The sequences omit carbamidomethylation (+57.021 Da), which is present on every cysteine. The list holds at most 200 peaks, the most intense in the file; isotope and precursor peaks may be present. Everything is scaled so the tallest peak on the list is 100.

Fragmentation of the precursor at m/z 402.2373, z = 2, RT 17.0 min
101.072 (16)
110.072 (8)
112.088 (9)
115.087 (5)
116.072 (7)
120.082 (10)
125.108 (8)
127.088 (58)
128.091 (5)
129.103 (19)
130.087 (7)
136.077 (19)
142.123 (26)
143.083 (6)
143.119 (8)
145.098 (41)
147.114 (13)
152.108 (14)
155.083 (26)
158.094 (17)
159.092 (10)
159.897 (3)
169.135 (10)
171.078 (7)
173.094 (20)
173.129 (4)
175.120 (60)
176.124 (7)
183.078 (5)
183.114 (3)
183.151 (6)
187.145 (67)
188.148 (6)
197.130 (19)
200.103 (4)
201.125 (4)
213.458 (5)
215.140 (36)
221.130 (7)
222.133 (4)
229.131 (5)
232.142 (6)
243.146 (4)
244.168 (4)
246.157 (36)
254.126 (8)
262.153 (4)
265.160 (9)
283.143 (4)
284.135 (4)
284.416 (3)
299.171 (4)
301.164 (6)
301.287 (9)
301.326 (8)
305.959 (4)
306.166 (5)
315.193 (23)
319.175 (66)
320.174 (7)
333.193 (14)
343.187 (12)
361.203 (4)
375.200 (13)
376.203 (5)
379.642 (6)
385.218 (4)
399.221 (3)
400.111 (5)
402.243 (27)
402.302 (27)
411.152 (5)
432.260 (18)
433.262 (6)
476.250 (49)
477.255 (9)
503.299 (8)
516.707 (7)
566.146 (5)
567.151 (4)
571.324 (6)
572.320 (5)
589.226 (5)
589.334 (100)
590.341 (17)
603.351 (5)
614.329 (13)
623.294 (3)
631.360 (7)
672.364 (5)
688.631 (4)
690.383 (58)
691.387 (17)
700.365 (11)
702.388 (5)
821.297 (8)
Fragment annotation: y1 175.12, y2 246.16, y3 375.20, y4 476.25, y5 589.33, y6 690.38, b2 215.14, y1-17 158.09, y2-17 229.13, y5-18 571.32, b2-18 197.13, a2 187.15, immonium R-17 112.09, y1 isotope 176.12, a2 isotope 188.15, y3 isotope 376.20, y4 isotope 477.26, y5 isotope 590.34, y6 isotope 691.39
Peptide matches:
* LTLTEAR, 0.95
PTMs: none
Monoisotopic mass: 802.4549 Da
Backbone bonds with an ion: 6 of 6
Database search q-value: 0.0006
Precursor neutral mass: 802.460 Da

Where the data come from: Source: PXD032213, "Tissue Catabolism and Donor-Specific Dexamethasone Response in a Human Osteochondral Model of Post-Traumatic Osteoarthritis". Source species: Homo sapiens. Sample conditions: material: explant culture medium; clinical group: normal (Collins grade 0-1); treatment: mechanical injury + TNF-alpha/IL-6/sIL-6R; dose: 60% strain impact; 25 ng/mL TNF-alpha + 50 ng/mL IL-6 + 250 ng/mL sIL-6R; time: pooled medium days 3-21; medium: low-glucose phenol red-free DMEM. The digest was prepared with trypsin. Fragmentation was carried out by HCD, with Q Exactive HF-X as the instrument.